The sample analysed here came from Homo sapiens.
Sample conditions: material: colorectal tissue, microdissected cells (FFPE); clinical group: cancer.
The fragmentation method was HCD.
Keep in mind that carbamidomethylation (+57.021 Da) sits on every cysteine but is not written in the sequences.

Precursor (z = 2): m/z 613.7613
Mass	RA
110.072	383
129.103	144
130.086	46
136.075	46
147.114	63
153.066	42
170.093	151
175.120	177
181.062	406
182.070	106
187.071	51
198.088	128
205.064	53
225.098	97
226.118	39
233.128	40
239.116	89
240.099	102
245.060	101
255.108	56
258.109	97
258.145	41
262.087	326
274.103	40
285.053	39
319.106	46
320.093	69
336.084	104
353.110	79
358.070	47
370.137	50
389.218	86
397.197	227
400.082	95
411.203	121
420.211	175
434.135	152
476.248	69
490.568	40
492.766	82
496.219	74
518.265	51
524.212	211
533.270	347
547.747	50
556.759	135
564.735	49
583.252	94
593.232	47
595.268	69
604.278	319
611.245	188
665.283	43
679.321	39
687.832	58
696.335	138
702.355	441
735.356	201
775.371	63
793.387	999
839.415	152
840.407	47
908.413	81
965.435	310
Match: NM(ox)GDPYGSGGQK 0.99
Elemental formula: C49H75N15O20S | Monoisotopic mass: 1225.5034 Da | Error: +3.8 ppm | Explained intensity: 42% | Source protein: Splicing factor, proline- and glutamine-rich (SFPQ, P23246) | Protein's organism: Homo sapiens | Observed mass: 1225.508 Da
Peak labels: 793.39 is y8; 533.27 is y6; 262.09 is b2; 965.44 is y10; 397.20 is y8²⁺; 434.14 is b4; 129.10 is y1-H2O; 696.34 is y7; 198.09 is b2-CH4SO; 245.06 is b2-NH3; 389.22 is y4; 908.41 is y9; 320.09 is internal M(ox)GD; 476.25 is y5; 147.11 is y1; 775.37 is y8-H2O; 255.11 is b3-CH4SO; 370.14 is b4-CH4SO; 130.09 is y1-NH3; 136.08 is imm. Y; 319.11 is b3; 258.15 is y2-NH3